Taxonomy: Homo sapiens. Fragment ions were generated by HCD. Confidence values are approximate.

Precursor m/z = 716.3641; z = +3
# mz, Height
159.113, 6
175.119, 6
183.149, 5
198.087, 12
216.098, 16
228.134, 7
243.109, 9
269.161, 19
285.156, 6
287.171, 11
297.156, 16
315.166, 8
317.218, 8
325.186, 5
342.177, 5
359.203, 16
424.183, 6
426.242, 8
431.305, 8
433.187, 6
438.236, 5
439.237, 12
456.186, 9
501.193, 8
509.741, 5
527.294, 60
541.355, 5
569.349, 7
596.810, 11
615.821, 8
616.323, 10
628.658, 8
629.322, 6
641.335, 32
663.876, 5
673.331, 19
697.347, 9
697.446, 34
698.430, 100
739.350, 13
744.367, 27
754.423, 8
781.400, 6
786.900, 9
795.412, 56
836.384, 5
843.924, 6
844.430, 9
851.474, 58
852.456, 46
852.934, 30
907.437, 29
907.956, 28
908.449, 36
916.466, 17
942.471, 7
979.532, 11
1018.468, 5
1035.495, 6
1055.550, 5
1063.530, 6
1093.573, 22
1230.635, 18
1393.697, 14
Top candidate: AGSVQNPVYHNQPLNPAPSR picked at isotope +1 (0.85) or AGSVQN(deam)PVYHNQPLNPAPSR (0.05)
Deamidation and a 13C precursor both add about 1 Da.
Chemical formula: C93H144N30O29 | Calculated monoisotopic mass: 2145.0715 Da | Protein match: Epidermal growth factor receptor (EGFR, P00533) | Residues: 1102-1121 | Taxon: Homo sapiens | Measured neutral mass: 2146.070 Da (M+1 peak) | Order not shown by the fragments: A1-S3, Q5-N6, P7-V8, P16-A17, P18-S19
Ions assigned (best match): 527.294 is y5, 851.474 is y8, 795.412 is y14 2+, 641.335 is y6, 907.956 is y16-NH3 2+, 744.367 is b14-H2O 2+, 1093.573 is y10, 1230.635 is y11, 359.203 is y3, 297.156 is b4-H2O, 216.098 is b3, 1393.697 is y12, 739.350 is internal PVYHNQ, 198.087 is b3-H2O, 979.532 is y9, 287.171 is a4, 616.323 is y11 2+ isotope, 243.109 is internal QN, 697.347 is y12 2+, 844.430 is y15-NH3 2+ isotope, 786.900 is y14-NH3 2+, 315.166 is b4, 615.821 is y11 2+, 754.423 is y7, 426.242 is y8 2+, 228.134 is internal VQ, 175.119 is y1, 843.924 is y15-NH3 2+, 1035.495 is b10-H2O, 325.186 is internal PLN, 342.177 is y3-NH3